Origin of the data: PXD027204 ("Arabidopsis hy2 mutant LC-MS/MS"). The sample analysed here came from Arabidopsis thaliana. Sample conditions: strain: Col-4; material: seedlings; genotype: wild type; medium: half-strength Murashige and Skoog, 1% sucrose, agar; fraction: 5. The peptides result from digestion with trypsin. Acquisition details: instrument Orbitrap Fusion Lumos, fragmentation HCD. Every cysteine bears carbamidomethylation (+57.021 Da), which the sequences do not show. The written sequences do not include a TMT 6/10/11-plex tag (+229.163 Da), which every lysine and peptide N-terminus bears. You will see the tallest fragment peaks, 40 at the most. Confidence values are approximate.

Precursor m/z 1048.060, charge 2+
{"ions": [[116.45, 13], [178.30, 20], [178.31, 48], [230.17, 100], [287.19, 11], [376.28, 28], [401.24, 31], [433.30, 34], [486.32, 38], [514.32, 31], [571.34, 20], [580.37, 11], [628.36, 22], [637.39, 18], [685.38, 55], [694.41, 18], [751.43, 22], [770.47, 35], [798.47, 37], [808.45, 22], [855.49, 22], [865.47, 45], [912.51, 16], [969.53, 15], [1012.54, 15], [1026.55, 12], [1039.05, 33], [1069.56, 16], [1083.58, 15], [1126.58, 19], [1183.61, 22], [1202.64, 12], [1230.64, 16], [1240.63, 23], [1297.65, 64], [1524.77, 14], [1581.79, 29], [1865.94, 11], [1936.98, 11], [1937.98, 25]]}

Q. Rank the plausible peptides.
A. GGGIGGGIGGGGGFGGGGGFGK
Confidence: 99%

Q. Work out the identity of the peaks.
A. 376.28: y_1 | 433.30: y_2 | 580.37: y_3 | 637.39: y_4 | 694.41: y_5 | 751.43: y_6 | 808.45: y_7 | 865.47: y_8 | 1012.54: y_9 | 1069.56: y_10 | 1126.58: y_11 | 1183.61: y_12 | 1240.63: y_13 | 1297.65: y_14 | 1524.77: y_17 | 1581.79: y_18 | 287.19: b_1 | 401.24: b_3 | 514.32: b_4 | 571.34: b_5 | 628.36: b_6 | 685.38: b_7 | 798.47: b_8 | 855.49: b_9 | 912.51: b_10 | 969.53: b_11 | 1026.55: b_12 | 1083.58: b_13 | 1230.64: b_14 | 486.32: a_4 | 770.47: a_8 | 1202.64: a_14 | 1039.05: precursor-H2O²⁺ | 230.17: cleaved tag

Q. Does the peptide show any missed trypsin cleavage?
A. None were missed.

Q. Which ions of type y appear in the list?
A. y1, y2, y3, y4, y5, y6, y7, y8, y9, y10, y11, y12, y13, y14, y17 and y18.